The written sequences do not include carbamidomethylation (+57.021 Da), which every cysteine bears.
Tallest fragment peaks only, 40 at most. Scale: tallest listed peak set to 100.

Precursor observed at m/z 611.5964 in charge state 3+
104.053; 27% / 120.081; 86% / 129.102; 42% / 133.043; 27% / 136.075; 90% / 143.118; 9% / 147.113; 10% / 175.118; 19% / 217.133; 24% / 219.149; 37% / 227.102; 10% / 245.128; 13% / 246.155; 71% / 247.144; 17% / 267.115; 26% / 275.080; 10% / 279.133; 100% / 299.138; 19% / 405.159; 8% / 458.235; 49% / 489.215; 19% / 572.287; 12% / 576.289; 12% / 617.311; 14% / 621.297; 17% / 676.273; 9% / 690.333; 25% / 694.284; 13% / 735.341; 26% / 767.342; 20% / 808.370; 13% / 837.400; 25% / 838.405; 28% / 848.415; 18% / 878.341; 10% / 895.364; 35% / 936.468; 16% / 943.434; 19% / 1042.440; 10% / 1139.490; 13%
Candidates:
- FVEGTCPFCNYPDAR (near certain)
Calculated mass: 1831.7658 Da; Matched intensity: 56%; Bonds covered: 9 of 14; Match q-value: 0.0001; Source protein: Methionine--tRNA ligase, cytoplasmic (LOC116307821, A0A6P8J327); Protein positions: 447-461; Observed mass: 1831.767 Da
Explained peaks: 136.075 imm. Y, 120.081 imm. F, 246.155 y2, 458.235 y4, 219.149 a2, 895.364 y7, 133.043 imm. C(cam), 735.341 y6, 217.133 internal PF-28, 175.118 y1, 247.144 b2, 621.297 y5, 1139.490 y9, 694.284 b6, 245.128 internal PF, 275.080 internal CN, 1042.440 y8, 878.341 y7-17, 676.273 b6-18, 405.159 internal CPF

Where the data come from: Derived from Actinia fragacea. Conditions of this sample: material: nematocysts; extract: SDT buffer protein extract, trypsin digest. Proteolysis: trypsin. MS used: Q Exactive HF.